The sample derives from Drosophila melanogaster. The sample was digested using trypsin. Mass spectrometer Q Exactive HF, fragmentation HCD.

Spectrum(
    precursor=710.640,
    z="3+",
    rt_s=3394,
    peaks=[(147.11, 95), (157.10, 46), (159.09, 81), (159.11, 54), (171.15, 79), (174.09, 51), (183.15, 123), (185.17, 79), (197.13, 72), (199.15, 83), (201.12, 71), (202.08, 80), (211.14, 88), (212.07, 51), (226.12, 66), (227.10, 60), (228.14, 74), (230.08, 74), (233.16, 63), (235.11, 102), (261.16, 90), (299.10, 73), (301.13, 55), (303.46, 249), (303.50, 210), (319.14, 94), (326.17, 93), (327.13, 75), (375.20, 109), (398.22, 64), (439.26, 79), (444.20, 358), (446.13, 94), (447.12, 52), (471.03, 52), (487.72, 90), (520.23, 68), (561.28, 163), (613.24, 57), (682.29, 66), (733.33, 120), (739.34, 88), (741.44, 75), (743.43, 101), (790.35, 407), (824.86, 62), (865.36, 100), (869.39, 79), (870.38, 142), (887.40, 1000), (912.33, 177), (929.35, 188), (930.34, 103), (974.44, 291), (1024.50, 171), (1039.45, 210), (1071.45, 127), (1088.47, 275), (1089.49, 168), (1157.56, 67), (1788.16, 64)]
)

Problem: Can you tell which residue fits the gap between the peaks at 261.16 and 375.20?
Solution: The gap comes to 114.04. The residue that fits is asparagine (N), residue mass 114.04.

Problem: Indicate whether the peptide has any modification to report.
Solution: Yes, this peptide carries oxidation on M4.

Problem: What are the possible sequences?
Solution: DNSM(ox)FGNFLNSPGGDWNNK [firm, 99%]

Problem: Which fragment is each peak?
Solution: y(1) at 147.11, Imm-W at 159.09, a(2) at 202.08, b(2)-H2O at 212.07, internal LN at 228.14, b(2) at 230.08, y(2) at 261.16, b(3)-H2O at 299.10, internal WN at 301.13, internal FGN at 319.14, internal PGGD at 327.13, y(3) at 375.20, y(8)^2 at 444.20, b(4)-H2O at 446.13, b(4)-NH3 at 447.12, y(9)^2 at 487.72, y(4) at 561.28, y(6) at 733.33, y(7) at 790.35, b(8)-CH4SO at 865.36, y(8)-H2O at 869.39, y(8)-NH3 at 870.38, y(8) at 887.40, b(8)-NH3 at 912.33, b(8) at 929.35, y(9) at 974.44, y(10)-NH3 at 1071.45, y(10) at 1088.47

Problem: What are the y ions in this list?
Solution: y1, y2, y3, y4, y6, y7, y8, y9 and y10.

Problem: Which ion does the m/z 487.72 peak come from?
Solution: The ion y(9)^2 accounts for m/z 487.72: the last 9 residues (SPGGDWNNK), charge 2+.